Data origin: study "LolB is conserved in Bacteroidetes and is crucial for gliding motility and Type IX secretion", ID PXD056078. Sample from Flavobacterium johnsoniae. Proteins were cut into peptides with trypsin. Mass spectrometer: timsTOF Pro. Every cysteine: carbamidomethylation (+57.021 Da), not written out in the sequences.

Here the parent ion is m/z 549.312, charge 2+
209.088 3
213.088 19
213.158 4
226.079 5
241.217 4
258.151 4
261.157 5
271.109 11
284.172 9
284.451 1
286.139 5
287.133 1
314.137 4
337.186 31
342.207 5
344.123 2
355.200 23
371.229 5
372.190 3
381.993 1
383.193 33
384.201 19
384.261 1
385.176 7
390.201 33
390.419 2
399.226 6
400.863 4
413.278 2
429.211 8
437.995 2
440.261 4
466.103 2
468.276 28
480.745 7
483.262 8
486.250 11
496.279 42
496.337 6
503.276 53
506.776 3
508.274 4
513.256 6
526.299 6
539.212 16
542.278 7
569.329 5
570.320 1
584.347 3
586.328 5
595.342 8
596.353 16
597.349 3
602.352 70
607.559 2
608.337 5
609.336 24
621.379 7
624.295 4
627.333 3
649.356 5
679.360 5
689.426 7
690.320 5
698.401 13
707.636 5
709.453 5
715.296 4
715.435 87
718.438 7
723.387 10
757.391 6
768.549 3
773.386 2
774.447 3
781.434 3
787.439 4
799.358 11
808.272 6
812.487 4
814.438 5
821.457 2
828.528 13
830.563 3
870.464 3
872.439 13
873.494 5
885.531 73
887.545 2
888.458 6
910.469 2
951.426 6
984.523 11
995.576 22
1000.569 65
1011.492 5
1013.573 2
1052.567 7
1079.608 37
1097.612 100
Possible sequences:
1. PDGLIVIENK (confidence 0.99)
Chemical formula: C49H84N12O16 | Theoretical neutral mass: 1096.6128 Da | Protein's organism: Flavobacterium johnsoniae | Measured neutral mass: 1096.609 Da | Specificity: one end was not made by the enzyme
Peak assignments:
- b2, 213.088
- int(IV), 213.158
- y2, 261.157
- int(DGL), 286.139
- a4, 355.200
- y3-H2O, 372.190
- b4, 383.193
- y3, 390.201
- int(DGLI), 399.226
- y4-NH3, 486.250
- b5, 496.279
- y4, 503.276
- y5-H2O, 584.347
- b6, 595.342
- y5, 602.352
- y6-NH3, 698.401
- y6, 715.435
- y7, 828.528
- y8, 885.531
- y9, 1000.569